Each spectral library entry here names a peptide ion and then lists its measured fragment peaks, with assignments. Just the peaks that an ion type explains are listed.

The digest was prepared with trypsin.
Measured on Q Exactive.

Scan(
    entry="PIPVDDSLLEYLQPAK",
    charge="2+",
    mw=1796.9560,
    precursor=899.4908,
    mass=np.array([101.071, 129.102, 130.087, 136.076, 147.113, 183.149, 201.124, 211.144, 218.151, 312.156, 315.203, 426.236, 427.183, 443.262, 514.212, 627.301, 719.408, 794.420, 848.454, 961.538, 1161.651, 1391.712, 1587.826]),
    height=np.array([21, 25, 14, 33, 34, 100, 10, 36, 12, 28, 87, 21, 34, 13, 12, 15, 17, 16, 23, 22, 11, 25, 23]),
    ann=["immonium Q", "y1-H2O", "y1-NH3", "immonium Y", "y1", "a2", "y2-NH3", "b2", "y2", "internal-PVD", "y3", "y4-NH3", "internal-PVDD", "y4", "internal-PVDDS", "internal-PVDDSL", "y6", "y14++", "y7", "y8", "y10", "y12", "y14"]
)
Match confidence: almost certain